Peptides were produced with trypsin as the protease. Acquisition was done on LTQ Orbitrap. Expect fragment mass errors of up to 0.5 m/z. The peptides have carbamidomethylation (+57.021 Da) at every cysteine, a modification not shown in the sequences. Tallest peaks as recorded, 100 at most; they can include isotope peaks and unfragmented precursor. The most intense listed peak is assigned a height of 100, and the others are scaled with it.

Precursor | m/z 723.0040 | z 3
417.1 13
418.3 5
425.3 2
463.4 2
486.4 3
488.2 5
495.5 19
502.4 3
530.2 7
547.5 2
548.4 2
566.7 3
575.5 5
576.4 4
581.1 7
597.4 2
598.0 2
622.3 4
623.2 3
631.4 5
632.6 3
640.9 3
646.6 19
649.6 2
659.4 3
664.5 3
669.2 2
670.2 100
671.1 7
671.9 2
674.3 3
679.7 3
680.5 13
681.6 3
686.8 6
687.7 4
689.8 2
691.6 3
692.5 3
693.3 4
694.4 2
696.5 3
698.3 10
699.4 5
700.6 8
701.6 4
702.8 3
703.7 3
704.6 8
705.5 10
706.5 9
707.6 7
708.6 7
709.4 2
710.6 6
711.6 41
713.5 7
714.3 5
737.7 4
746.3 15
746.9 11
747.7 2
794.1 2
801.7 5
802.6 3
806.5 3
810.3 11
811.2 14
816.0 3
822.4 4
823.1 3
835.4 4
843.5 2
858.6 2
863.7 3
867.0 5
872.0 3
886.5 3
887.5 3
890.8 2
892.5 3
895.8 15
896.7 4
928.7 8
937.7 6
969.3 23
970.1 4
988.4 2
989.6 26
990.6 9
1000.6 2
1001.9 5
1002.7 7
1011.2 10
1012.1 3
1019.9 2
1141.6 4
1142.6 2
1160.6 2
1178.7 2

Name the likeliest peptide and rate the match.
ETFGLKPMNCPGHCLMFK
Certainty: 0.99
Runners-up: -

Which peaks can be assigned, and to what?
989.6 y8+
969.3 y16++
495.5 y8++
646.6 y16+++
746.3 y12++
895.8 y15++
680.5 y17+++ or y5-H2O+
417.1 b4-H2O+
810.3 y13++
698.3 y5+
990.6 y8+ isotope
699.4 y5+ isotope
835.4 y6+
548.4 b5+
425.3 y3+
1160.6 b10-H2O+

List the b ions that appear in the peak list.
b5.

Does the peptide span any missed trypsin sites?
None.